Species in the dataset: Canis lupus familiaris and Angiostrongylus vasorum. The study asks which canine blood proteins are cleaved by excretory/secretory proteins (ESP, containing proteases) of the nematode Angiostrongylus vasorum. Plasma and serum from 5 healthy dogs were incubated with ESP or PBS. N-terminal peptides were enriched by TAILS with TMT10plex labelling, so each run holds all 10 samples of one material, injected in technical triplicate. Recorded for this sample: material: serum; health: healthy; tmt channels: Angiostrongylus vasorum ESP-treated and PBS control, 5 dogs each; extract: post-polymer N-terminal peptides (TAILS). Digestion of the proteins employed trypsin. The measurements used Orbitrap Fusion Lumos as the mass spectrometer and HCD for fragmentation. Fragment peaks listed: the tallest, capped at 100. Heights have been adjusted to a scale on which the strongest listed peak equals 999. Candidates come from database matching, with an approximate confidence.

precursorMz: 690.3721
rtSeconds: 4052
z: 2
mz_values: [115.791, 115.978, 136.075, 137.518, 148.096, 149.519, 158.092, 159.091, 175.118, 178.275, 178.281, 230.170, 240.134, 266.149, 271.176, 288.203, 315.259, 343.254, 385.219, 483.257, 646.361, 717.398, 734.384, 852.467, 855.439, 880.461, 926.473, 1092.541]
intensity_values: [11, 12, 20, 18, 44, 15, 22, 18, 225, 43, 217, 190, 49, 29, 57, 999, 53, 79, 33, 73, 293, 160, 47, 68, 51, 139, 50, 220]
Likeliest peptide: [TMT6plex]-LSTDAYPDLR
Certainty: near certain
Modifications: a TMT 6/10/11-plex tag on the N-terminus; Precursor mass error: +0.1 ppm; Explained intensity: 83%; Bonds covered: 6 of 9; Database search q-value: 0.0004
Ion assignments:
288.203,y2
646.361,b4
175.118,y1
1092.541,b8
230.170,whole tag
717.398,b5
880.461,b6
343.254,b1
483.257,y4-NH3
852.467,a6
271.176,y2-NH3
315.259,a1
734.384,y6
385.219,y3-H2O
158.092,y1-NH3
136.075,imm Y